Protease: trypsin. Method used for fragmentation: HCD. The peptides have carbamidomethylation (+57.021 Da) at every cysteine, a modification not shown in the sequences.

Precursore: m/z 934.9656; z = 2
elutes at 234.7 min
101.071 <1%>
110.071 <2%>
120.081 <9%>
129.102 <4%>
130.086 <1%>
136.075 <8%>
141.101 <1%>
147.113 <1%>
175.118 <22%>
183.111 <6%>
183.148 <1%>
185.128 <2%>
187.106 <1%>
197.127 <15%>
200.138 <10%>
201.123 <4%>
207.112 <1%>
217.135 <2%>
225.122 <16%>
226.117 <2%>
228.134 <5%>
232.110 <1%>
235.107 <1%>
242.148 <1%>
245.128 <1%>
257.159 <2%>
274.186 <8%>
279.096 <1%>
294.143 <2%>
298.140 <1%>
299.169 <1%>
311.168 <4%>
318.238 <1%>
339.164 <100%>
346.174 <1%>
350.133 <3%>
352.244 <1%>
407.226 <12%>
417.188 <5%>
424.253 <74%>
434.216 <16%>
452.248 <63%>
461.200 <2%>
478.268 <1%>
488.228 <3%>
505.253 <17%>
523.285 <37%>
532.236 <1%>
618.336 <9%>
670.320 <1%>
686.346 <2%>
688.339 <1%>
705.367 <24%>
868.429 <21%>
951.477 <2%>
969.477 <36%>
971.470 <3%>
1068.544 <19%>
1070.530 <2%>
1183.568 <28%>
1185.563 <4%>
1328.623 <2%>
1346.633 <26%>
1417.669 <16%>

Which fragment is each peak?
101.071 is imm Q, 136.075 is imm Y, 175.118 is y1, 183.111 is int VT-H2O, 185.128 is int IA, 197.127 is a2, 200.138 is int LN-CO, 201.123 is int VT, 207.112 is b2-H2O, 225.122 is b2, 228.134 is int LN, 235.107 is int AY, 257.159 is y2-NH3, 274.186 is y2, 279.096 is int YD, 299.169 is int NIA, 311.168 is a3, 339.164 is b3, 350.133 is int AYD, 417.188 is y3-NH3, 424.253 is a4, 434.216 is y3, 452.248 is b4, 488.228 is y4-NH3, 505.253 is y4, 523.285 is b5, 618.336 is y5, 686.346 is b6, 688.339 is y6-NH3, 705.367 is y6, 868.429 is y7, 969.477 is y8, 1068.544 is y9, 1183.568 is y10, 1328.623 is y11-H2O, 1346.633 is y11, 1417.669 is y12

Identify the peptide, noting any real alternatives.
(-17.03)-QLNIAYDVTYSLACVR (secure, 99%)